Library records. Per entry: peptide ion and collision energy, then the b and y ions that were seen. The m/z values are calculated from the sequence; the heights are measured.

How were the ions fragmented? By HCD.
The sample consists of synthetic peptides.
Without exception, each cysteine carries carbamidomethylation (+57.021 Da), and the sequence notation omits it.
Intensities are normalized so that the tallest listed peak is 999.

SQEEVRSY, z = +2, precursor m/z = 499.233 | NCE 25
782.368,999 (y6)
729.353,33 (b6)
653.325,279 (y5)
524.283,170 (y4)
474.183,42 (b4)
455.717,53 (y7++)
425.214,140 (y3)
365.180,13 (b6++)
345.140,101 (b3)
269.113,51 (y2)
216.098,458 (b2)
182.081,559 (y1)

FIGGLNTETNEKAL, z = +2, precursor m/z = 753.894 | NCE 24
1375.685,8 (b13)
1359.711,20 (y13)
1304.648,22 (b12)
1246.627,999 (y12)
1189.606,118 (y11)
1176.553,89 (b11)
1132.584,72 (y10)
1047.510,19 (b10)
1019.500,301 (y9)
933.468,24 (b9)
905.457,147 (y8)
832.420,36 (b8)
804.410,112 (y7)
703.377,32 (b7)
688.346,238 (b13++)
680.359,116 (y13++)
675.367,146 (y6)
652.828,27 (b12++)
623.817,215 (y12++)
602.330,52 (b6)
595.307,9 (y11++)
574.320,84 (y5)
566.796,12 (y10++)
510.254,9 (y9++)
488.287,93 (b5)
375.203,155 (b4)
331.234,130 (y3)
318.181,94 (b3)
261.160,413 (b2)
203.139,91 (y2)
132.102,23 (y1)

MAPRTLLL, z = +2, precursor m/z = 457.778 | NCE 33
712.472,999 (y6)
670.370,278 (b6)
615.419,32 (y5)
557.286,67 (b5)
456.239,23 (b4)
356.739,25 (y6++)
335.689,7 (b6++)
279.147,11 (b5++)
245.186,76 (y2)
203.085,149 (b2)
132.102,217 (y1)

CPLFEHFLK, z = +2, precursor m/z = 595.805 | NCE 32
1044.497,120 (b8)
1030.572,309 (y8)
933.519,747 (y7)
931.413,209 (b7)
820.435,999 (y6)
784.345,306 (b6)
673.367,482 (y5)
647.286,135 (b5)
544.324,438 (y4)
522.752,48 (b8++)
518.243,116 (b4)
515.790,801 (y8++)
467.263,147 (y7++)
466.210,231 (b7++)
410.721,70 (y6++)
407.265,331 (y3)
392.676,307 (b6++)
371.175,963 (b3)
260.197,402 (y2)
258.091,202 (b2)
147.113,642 (y1)

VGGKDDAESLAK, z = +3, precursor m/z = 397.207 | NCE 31
848.400,522 (y8)
733.373,213 (y7)
618.346,162 (y6)
547.309,105 (y5)
545.772,999 (y11++)
517.262,165 (y10++)
488.751,225 (y9++)
418.266,273 (y4)
218.150,353 (y2)
157.097,157 (b2)
147.113,379 (y1)

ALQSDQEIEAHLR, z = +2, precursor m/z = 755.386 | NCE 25
1325.644,135 (y11)
1222.570,94 (b11)
1197.586,999 (y10)
1110.554,363 (y9)
995.527,304 (y8)
885.431,107 (b8)
867.468,258 (y7)
772.347,151 (b7)
738.426,292 (y6)
719.868,178 (y12++)
663.326,834 (y11++)
625.342,410 (y5)
599.297,256 (y10++)
496.299,290 (y4)
425.262,195 (y3)
400.219,71 (b4)
313.187,254 (b3)
288.203,177 (y2)
185.128,159 (b2)
175.119,133 (y1)